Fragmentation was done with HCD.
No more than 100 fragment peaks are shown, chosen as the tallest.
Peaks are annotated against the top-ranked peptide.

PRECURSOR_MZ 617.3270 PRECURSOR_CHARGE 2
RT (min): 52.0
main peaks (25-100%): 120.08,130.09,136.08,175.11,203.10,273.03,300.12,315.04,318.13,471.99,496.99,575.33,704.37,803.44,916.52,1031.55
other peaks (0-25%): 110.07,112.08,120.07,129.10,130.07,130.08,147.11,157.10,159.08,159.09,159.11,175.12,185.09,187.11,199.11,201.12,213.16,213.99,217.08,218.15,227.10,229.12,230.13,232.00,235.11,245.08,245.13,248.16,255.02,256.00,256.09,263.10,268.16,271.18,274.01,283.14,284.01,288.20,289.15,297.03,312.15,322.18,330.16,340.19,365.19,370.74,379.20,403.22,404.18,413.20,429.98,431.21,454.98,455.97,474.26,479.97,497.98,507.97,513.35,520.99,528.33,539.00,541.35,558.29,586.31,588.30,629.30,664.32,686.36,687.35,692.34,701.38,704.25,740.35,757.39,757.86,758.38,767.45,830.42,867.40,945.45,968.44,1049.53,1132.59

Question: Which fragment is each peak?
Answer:
288.20: y(2) +LR
575.33: y(4) +TW
704.37: y(5) +E
803.44: y(6) +V
916.52: y(7) +L
1031.55: y(8) +D
1132.59: y(9) +T
203.10: b(2) +TT
318.13: b(3) +D
431.21: b(4) +L
271.18: y(2)-NH3
686.36: y(5)-H2O
558.29: y(9)-NH3++
185.09: b(2)-H2O
300.12: b(3)-H2O
413.20: b(4)-H2O
175.11: a(2)
403.22: a(4)
201.12: internal DL-CO
213.16: internal LV
217.08: internal TD
229.12: internal DL
312.15: internal TDL-H2O
330.16: internal TDL
159.09: imm(W)

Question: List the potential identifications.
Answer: TTDLVETWLR
Estimated confidence: 99%
Lower-ranked matches: none

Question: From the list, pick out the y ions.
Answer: y2, y4, y5, y6, y7, y8 and y9.

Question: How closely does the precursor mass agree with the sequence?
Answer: Expected m/z 617.3273; deviation -0.5 ppm.

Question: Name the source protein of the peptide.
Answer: Protein Z-dependent protease inhibitor (SERPINA10, Q9UK55), residues 317 to 326.

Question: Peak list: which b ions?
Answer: b2, b3 and b4.